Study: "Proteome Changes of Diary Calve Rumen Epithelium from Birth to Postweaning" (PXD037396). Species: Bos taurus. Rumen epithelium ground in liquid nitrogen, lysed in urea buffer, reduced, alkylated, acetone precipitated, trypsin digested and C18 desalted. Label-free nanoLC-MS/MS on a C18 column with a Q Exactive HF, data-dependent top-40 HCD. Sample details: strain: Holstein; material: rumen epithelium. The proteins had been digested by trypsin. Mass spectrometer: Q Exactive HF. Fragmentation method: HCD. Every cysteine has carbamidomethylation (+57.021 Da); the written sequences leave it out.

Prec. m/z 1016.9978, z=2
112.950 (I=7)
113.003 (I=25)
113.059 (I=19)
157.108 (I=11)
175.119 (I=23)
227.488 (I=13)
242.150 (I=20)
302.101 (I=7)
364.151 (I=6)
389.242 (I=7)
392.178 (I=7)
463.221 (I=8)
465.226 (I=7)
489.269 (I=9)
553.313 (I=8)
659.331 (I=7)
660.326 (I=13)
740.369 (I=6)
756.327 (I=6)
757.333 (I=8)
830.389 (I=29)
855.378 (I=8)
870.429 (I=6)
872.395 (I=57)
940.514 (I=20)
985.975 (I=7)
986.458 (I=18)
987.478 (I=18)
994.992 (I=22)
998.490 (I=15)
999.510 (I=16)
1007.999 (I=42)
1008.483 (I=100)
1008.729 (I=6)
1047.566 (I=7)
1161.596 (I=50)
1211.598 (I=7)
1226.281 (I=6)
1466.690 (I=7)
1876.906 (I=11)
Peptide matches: {"RPTEICDNPQFITGGATR": "60%"}
Precursor neutral mass: 2031.981 Da
Fragment ions: 1008.48 -> precursor-17(2+), 872.40 -> b7, 1161.60 -> y11, 1008.00 -> precursor-18(2+), 175.12 -> y1, 157.11 -> y1-18, 1876.91 -> y17, 855.38 -> b7-17, 1047.57 -> y10, 870.43 -> b16-18(2+)